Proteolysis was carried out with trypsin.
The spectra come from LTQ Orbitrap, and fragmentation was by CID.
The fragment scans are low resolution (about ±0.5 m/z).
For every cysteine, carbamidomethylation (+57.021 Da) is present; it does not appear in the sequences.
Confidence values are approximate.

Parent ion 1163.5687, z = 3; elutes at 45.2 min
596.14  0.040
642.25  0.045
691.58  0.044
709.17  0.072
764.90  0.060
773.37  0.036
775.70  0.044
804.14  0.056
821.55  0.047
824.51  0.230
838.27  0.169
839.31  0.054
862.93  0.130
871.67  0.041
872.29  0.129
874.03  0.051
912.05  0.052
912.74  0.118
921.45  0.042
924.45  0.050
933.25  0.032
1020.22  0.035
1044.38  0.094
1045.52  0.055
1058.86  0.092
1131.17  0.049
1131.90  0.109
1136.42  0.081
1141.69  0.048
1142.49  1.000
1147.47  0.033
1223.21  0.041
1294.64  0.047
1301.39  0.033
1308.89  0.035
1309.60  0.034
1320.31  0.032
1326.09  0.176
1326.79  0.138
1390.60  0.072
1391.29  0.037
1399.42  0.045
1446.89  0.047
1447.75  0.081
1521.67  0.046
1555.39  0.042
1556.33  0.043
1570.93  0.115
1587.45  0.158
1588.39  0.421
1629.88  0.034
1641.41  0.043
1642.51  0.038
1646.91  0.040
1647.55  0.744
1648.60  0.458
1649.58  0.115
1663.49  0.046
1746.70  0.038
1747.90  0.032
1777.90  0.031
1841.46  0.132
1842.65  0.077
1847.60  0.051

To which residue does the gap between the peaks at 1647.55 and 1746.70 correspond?
Delta = 99.15; match: valine (V) (residue mass 99.07).

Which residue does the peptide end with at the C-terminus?
R, that is, arginine.

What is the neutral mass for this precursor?
3487.684 Da, calculated as (m/z − 1.00728) × 3.

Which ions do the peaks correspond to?
642.25 -> y6; 872.29 -> y8; 1044.38 -> y10; 775.70 -> y14(2+); 1647.55 -> y15; 824.51 -> y15(2+); 1746.70 -> y16; 1847.60 -> y17; 924.45 -> y17(2+); 1326.09 -> y24(2+); 1390.60 -> y25(2+); 1587.45 -> y29(2+); 1058.86 -> y29(3+); 596.14 -> b6; 709.17 -> b7; 838.27 -> b8; 1399.42 -> b13; 764.90 -> b14(2+); 871.67 -> b16(2+); 1308.89 -> b24(2+); 1570.93 -> b29(2+); 862.93 -> b16-H2O(2+); 912.74 -> b17-H2O(2+) or b17-NH3(2+); 839.31 -> b8+i; 1648.60 -> y15+i; 1747.90 -> y16+i

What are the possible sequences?
KADPAILEPM[Oxidation]M[Oxidation]AVEITVPDDYLGDVMGHVSSR, 99%

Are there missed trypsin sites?
Yes, 1: after K1.

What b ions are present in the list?
b6, b7, b8, b13, b14, b16, b24 and b29.

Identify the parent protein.
Elongation factor G (fusA, A0A2T5IP98), residues 595 to 626.

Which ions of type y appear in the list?
y6, y8, y10, y14, y15, y16, y17, y24, y25 and y29.